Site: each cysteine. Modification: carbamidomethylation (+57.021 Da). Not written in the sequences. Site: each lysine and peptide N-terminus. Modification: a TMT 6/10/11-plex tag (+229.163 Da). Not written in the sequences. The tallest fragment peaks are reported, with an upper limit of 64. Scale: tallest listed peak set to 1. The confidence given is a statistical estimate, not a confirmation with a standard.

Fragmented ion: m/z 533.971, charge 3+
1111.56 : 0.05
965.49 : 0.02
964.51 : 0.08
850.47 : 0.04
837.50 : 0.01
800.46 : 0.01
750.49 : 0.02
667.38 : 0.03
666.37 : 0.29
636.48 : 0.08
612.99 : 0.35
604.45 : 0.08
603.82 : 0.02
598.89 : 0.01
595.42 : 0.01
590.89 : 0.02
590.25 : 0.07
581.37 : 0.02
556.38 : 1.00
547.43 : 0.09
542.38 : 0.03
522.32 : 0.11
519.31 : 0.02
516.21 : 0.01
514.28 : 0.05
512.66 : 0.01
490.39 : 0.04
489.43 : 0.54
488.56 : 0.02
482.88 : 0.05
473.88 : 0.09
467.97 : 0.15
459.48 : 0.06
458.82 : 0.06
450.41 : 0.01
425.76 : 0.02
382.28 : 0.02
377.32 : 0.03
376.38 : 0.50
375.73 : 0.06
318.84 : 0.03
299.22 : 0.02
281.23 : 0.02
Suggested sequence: TGMFPSNFIK
P(correct): 99%
PTMs: only the fixed ones; Chemical formula: C69[13C]8H120N14[15N]2O18S; Calculated monoisotopic mass: 1598.8896 Da; Cleavages seen: 7 of 9; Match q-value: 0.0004; Species: Homo sapiens; Observed mass: 1598.891 Da; Order not fixed by the main ion series: T1-M3
Fragment assignments:
y3(2+): 318.84
y4(2+): 375.73
y1: 376.38
y1+i: 377.32
b5(2+): 382.28
y6-18(2+): 458.82
y6(2+): 467.97
b7-18(2+): 473.88
b7(2+): 482.88
y2: 489.43
y2+i: 490.39
b3: 519.31
b8-18(2+): 547.43
b8(2+): 556.38
b9-18(2+): 603.82
b9(2+): 612.99
y3: 636.48
b4: 666.37
b4+i: 667.38
y4: 750.49
y5: 837.50
b6: 850.47
b7: 964.51
b7+i: 965.49
b8: 1111.56

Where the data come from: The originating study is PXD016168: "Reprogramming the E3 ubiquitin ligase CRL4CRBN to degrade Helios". This sample is of Homo sapiens origin. Experimental condition: run type: fraction series; strain: Jurkat; material: cells; health: T-cell acute lymphoblastic leukemia cell line; time: 4 hours; tmt channels: vehicle (DMSO) x3, ALV1 1 µM, ALV2 1 µM; fraction: 2. The peptides come from proteins digested with trypsin. Mass spectrometer Orbitrap Fusion Lumos, fragmentation CID. Fragments were measured at unit resolution, so match them within 0.5 m/z.